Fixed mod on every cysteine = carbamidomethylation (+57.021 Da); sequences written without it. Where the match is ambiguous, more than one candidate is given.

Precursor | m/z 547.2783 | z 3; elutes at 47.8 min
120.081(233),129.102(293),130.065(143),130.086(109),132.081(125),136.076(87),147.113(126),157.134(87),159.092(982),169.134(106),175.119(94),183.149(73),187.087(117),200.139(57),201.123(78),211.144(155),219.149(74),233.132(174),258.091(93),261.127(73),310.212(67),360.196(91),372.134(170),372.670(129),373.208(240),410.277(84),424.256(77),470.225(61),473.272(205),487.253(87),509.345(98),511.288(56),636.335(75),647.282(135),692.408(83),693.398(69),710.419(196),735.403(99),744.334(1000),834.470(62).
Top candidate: KAPLVNSWPCNPEK
How sure: 0.99
Mods: only the fixed ones
Intensity explained: 70%
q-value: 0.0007
Neutral mass: 1638.813 Da
Ions assigned:
120.081(233) = ?,129.102(293) = y1-H2O,130.065(143) = ?,130.086(109) = y1-NH3,132.081(125) = ?,136.076(87) = ?,147.113(126) = y1,157.134(87) = ?,159.092(982) = imm(W),169.134(106) = ?,175.119(94) = ?,183.149(73) = PL-CO internal,187.087(117) = ?,200.139(57) = b2,201.123(78) = ?,211.144(155) = PL internal,219.149(74) = ?,233.132(174) = ?,258.091(93) = PC internal,261.127(73) = ?,310.212(67) = PLV internal,360.196(91) = ?,372.134(170) = PCN internal,372.670(129) = y6(2+),373.208(240) = y3,410.277(84) = b4,424.256(77) = PLVN internal,470.225(61) = y4-NH3,473.272(205) = ?,487.253(87) = y4,509.345(98) = b5,511.288(56) = PLVNS internal,636.335(75) = ?,647.282(135) = y5,692.408(83) = b7-H2O,693.398(69) = b7-NH3,710.419(196) = b7,735.403(99) = ?,744.334(1000) = y6,834.470(62) = ?.

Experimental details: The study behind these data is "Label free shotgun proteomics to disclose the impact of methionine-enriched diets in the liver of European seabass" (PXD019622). Sample from Dicentrarchus labrax. Protease used: trypsin. The mass spectrometer was Q Exactive.